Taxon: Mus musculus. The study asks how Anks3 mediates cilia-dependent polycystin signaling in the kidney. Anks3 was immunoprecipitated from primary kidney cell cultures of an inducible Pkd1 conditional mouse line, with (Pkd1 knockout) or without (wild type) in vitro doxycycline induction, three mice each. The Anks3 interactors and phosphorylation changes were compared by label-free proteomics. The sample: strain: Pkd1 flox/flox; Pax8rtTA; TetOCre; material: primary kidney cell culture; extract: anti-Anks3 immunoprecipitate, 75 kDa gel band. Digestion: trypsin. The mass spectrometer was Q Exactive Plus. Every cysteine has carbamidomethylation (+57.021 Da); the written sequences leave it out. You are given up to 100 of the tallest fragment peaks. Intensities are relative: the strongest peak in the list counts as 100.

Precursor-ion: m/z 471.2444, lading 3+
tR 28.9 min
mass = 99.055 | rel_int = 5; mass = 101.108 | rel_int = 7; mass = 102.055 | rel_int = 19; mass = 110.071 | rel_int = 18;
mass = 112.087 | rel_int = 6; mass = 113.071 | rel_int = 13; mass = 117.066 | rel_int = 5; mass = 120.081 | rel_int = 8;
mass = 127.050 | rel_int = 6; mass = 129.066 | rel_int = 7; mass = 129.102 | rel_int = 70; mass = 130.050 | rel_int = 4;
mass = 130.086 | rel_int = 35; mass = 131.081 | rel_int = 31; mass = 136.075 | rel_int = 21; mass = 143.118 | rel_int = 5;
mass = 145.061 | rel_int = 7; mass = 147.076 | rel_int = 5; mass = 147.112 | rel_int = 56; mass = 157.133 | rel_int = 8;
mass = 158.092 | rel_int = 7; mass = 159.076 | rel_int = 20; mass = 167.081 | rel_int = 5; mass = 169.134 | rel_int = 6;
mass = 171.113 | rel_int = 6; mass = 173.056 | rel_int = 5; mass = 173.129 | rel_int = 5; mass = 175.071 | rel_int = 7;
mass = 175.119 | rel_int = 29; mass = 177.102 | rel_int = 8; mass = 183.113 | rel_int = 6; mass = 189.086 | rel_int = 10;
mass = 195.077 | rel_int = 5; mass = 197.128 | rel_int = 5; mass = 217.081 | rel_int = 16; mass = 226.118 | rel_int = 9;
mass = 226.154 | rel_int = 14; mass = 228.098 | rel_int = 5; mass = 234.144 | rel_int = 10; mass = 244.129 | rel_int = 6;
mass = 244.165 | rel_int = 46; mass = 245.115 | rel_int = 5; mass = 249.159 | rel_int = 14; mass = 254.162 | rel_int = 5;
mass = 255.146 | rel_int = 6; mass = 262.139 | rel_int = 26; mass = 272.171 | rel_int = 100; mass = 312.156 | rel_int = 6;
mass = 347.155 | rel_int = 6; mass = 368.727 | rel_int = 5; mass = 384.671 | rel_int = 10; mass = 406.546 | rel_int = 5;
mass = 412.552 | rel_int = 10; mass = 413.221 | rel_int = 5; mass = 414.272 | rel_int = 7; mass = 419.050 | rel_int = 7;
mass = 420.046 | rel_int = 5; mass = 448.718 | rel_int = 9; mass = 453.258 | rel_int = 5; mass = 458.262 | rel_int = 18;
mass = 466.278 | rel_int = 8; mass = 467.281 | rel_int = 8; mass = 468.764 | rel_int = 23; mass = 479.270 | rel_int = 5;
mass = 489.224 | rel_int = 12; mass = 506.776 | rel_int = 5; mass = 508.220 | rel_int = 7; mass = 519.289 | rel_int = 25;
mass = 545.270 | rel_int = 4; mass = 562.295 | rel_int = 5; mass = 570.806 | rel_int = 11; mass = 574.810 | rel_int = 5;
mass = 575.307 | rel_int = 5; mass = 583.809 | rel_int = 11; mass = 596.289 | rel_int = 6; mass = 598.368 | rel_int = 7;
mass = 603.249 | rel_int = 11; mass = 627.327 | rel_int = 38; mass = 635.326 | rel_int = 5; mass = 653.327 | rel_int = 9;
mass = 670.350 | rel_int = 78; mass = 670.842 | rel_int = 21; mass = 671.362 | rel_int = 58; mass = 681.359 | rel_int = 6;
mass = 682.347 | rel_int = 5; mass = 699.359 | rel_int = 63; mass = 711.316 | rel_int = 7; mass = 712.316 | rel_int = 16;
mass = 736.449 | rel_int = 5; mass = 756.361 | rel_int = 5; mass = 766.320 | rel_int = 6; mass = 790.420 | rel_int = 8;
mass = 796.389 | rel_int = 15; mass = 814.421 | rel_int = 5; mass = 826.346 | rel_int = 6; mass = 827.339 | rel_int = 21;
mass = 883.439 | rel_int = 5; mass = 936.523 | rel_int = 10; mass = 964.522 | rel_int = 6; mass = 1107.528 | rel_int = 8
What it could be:
- ASSETPRPQPVDK - firm, 99%
Chemical formula: C59H98N18O22
Calculated mass: 1410.7103 Da
Precursor mass error: +0.8 ppm
Explained intensity: 33%
From protein: RING finger protein 214 (Rnf214, Q8BFU3)
Position in protein: 542-554
Species: Mus musculus
Order not fixed by the main ion series: P6-Q9, P10-V11
What each peak is: y1-H2O 129.102; y1 147.112; y11++ 627.327; y1-NH3 130.086; a2 131.081; y2 262.139; y9++ 519.289; y8++ 468.764; y12++ 670.842; b2 159.076; imm. E 102.055; y4 458.262; y10++ 583.809; y8 936.523; imm. K 101.108; y2-H2O 244.129; internal-PVD 312.156; imm. R-NH3 112.087; y10-H2O++ isotope 575.307; internal-PRPQ 479.270; b3-H2O 228.098; y2-NH3 245.115; y10-H2O++ 574.810